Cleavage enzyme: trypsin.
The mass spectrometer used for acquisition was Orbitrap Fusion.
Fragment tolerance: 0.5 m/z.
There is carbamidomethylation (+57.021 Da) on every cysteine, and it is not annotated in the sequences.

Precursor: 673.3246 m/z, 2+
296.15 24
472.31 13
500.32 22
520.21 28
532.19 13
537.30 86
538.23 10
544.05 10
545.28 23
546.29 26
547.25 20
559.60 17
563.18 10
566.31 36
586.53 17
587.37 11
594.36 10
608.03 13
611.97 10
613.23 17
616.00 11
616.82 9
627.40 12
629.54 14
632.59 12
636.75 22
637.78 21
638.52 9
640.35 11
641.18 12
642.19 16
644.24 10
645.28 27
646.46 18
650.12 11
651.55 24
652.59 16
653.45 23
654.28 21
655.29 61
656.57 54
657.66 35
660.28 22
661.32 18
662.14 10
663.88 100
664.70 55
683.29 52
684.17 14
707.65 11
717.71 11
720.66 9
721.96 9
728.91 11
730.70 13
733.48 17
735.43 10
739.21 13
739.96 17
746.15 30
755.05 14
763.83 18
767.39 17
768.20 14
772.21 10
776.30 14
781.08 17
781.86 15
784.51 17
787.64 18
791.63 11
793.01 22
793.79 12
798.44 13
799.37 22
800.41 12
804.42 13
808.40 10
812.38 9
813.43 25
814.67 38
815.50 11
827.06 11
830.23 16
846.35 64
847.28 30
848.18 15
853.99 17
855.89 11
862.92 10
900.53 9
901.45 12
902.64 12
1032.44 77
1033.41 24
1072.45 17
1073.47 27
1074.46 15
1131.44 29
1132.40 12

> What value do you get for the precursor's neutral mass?
1344.635 Da, obtained as 2 × (m/z − 1.00728).

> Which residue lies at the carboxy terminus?
That is arginine (R).

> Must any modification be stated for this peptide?
The answer is no.

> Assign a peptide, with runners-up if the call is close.
LTVWYYSEER (0.99)

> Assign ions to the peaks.
b3-H2O: 296.15
a4: 472.31
b4: 500.32
y4: 520.21
y8++: 566.31
y5: 683.29
y5 M+1: 684.17
b6-H2O: 808.40
y6: 846.35
y6 M+1: 847.28
y7: 1032.44
y7 M+1: 1033.41
y8: 1131.44
y8 M+1: 1132.40

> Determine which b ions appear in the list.
b4.

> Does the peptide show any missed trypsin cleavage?
None present.

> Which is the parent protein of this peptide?
Extended synaptotagmin-1 (ESYT1, A0A9L0S221), residues 953 to 962.